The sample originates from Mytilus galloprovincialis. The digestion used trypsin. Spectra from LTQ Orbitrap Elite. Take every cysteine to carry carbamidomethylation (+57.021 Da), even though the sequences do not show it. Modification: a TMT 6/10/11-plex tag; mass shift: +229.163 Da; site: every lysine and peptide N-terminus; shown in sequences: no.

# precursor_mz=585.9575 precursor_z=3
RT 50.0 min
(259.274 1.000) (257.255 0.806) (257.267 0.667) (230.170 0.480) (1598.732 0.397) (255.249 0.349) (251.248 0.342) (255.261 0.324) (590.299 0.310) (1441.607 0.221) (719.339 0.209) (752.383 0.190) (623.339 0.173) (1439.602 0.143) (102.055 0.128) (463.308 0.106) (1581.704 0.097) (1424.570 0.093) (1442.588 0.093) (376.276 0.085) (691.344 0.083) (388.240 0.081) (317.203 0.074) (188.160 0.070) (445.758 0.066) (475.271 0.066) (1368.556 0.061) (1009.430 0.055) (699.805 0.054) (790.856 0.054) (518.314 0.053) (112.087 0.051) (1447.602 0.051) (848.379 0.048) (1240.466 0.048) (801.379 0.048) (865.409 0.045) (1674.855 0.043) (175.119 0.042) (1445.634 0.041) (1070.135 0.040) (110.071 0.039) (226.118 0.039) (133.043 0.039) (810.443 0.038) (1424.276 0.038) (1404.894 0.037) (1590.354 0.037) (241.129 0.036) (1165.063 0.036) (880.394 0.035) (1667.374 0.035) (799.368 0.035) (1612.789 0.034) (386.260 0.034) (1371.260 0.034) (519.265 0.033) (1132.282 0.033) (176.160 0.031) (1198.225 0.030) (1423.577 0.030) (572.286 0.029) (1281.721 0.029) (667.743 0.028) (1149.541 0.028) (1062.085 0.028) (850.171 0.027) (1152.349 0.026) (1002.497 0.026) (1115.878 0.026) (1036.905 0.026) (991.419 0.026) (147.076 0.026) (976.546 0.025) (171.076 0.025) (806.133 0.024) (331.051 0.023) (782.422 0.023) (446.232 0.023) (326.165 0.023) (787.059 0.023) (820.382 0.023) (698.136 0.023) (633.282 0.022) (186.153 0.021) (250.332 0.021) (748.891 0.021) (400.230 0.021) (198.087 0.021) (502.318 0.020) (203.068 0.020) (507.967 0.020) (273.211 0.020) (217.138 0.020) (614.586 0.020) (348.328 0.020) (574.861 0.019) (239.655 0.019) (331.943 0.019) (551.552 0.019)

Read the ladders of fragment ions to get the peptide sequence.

Precursor neutral mass is 1754.851 Da (m/z 585.9575, charge state 3+).

Starting from water plus a proton (19.018), the y series reads from the C-terminus:
y1 376.276: +357.258 = K(+229.16)
y2 463.308: +87.032 = S
y3 623.339: +160.031 = C(+57.02)
y4 752.383: +129.044 = E
Step from the last y ion to MH+: 1003.47 = unidentified residues

b ions in order from the N-terminus, measured from a proton (1.007):
b1 317.203: +316.196 = S with the terminal +229.16
b2 388.240: +71.037 = A
b3 475.271: +87.031 = S
b4 590.299: +115.028 = D
b5 719.339: +129.040 = E
b6 848.379: +129.040 = E

Across the two ladders, b 848.379 to the complement of y 752.383: 156.10 = R

For the matched peptide, SASDEERECSK, the calculated mass is 1754.851 Da.

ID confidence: 99%
Fragment annotation:
| m/z | ion |
|---|---|
| 102.06 | imm. E |
| 112.09 | imm. R-NH3 |
| 133.04 | imm. C(cam) |
| 230.17 | intact tag |
| 317.20 | b1 |
| 376.28 | y1 |
| 388.24 | b2 |
| 446.23 | y5-NH3++ |
| 463.31 | y2 |
| 475.27 | b3 |
| 519.27 | y6++ |
| 572.29 | b4-H2O |
| 590.30 | b4 |
| 623.34 | y3 |
| 691.34 | a5 |
| 719.34 | b5 |
| 752.38 | y4 |
| 848.38 | b6 |
| 1149.54 | y7-NH3 |